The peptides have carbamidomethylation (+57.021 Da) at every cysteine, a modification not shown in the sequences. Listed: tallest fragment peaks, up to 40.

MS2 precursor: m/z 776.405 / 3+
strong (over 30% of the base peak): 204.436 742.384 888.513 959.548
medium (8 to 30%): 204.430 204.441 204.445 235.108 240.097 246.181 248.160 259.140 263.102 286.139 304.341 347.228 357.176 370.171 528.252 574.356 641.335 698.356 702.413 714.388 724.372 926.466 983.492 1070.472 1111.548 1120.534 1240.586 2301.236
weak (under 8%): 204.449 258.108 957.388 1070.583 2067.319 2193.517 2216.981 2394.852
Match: RNQELTPSGQEQASVQNLVTK
Match probability: 99%
Not ruled out: none
Chemical formula: C96H163N31O36; Calculated mass: 2326.1877 Da; Matched intensity: 61%; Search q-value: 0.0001; Observed mass: 2326.193 Da; Order not shown by the fragments: R1-E4, P7-S8, S14-V15, N17-L18, T20-K21
Ions assigned:
* 742.384 = b6
* 888.513 = y8
* 959.548 = y9
* 248.160 = y2
* 370.171 = PSGQ internal
* 702.413 = y6
* 641.335 = b5
* 347.228 = y3
* 286.139 = TPS internal
* 1111.548 = b10
* 240.097 = QE-18 internal
* 724.372 = b6-18
* 1240.586 = b11
* 926.466 = b8
* 714.388 = a6
* 528.252 = b4
* 574.356 = y5
* 983.492 = b9
* 258.108 = QE internal
* 1070.583 = y10-17

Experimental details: enzyme=trypsin. Run on Q Exactive.